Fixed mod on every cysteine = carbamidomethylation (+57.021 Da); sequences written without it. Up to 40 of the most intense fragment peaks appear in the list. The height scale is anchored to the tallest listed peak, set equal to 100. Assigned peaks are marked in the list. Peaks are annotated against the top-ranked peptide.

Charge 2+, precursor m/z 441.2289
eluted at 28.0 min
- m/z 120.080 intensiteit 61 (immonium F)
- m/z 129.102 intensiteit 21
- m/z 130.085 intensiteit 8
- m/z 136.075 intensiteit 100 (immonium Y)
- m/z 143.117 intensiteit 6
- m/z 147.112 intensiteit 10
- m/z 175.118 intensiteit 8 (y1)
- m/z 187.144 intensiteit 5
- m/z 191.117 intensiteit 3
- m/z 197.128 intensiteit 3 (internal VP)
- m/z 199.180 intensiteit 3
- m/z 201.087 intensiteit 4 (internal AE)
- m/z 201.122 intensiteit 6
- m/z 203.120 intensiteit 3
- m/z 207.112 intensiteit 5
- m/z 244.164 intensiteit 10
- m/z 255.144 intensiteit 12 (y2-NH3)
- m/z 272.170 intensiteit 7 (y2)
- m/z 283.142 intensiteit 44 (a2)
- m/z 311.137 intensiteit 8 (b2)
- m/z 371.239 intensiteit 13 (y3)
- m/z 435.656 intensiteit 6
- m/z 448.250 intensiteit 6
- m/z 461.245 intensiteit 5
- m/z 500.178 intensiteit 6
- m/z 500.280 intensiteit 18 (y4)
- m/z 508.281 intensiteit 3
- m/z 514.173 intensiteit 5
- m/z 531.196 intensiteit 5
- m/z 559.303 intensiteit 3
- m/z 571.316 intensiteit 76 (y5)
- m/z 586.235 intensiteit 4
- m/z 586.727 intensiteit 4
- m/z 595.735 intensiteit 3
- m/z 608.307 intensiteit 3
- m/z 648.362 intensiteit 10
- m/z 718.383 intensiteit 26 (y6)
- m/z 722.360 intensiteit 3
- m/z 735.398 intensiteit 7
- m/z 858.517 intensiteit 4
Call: YFAEVPR
Certainty: secure
Modifications: none; Chemical formula: C42H60N10O11; Calculated monoisotopic mass: 880.4443 Da; Bonds covered: 6 of 6; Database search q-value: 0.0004; From protein: CRAL-TRIO domain-containing protein (unc-73, O61528); Observed mass: 880.443 Da

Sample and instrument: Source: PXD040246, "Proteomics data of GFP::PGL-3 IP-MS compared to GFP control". Biological source: Caenorhabditis elegans. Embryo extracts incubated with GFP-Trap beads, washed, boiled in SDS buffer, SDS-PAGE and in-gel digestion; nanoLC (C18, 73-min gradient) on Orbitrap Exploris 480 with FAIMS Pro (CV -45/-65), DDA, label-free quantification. Sample details: material: embryos; treatment: heat stress (26 °C); extract: GFP-Trap immunoprecipitation. The proteins underwent trypsin digestion. Data were collected with HCD fragmentation on Orbitrap Exploris 480.